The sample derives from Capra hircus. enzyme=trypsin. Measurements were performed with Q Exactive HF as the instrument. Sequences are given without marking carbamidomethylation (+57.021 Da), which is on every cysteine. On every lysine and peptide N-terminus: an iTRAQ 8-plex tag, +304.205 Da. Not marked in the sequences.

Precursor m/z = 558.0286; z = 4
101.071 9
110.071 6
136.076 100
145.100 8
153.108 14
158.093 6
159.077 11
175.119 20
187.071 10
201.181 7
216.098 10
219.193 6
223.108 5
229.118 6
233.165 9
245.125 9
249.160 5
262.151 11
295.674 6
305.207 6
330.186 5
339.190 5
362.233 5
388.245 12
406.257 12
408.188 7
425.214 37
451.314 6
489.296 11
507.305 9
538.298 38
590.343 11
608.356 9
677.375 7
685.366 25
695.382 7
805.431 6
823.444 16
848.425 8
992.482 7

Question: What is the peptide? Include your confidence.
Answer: TTTSQLDADGSYFLYSR
Match confidence: almost certain
Competing matches: nothing close

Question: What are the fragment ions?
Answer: imm Q = 101.071; imm Y = 136.076; y1-NH3 = 158.093; DA-CO internal = 159.077; y1 = 175.119; DA internal = 187.071; SQ internal = 216.098; LD internal = 229.118; y2-NH3 = 245.125; y2 = 262.151; b1 = 406.257; y3-NH3 = 408.188; y3 = 425.214; b2-H2O = 489.296; b2 = 507.305; y4 = 538.298; b3-H2O = 590.343; b3 = 608.356; b4-H2O = 677.375; y5 = 685.366; b4 = 695.382; b5-H2O = 805.431; b5 = 823.444; y6 = 848.425; y8 = 992.482

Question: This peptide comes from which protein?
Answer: Ig-like domain-containing protein (A0A452F074), residues 286 to 302; the same sequence is also encoded elsewhere (other genes: 3).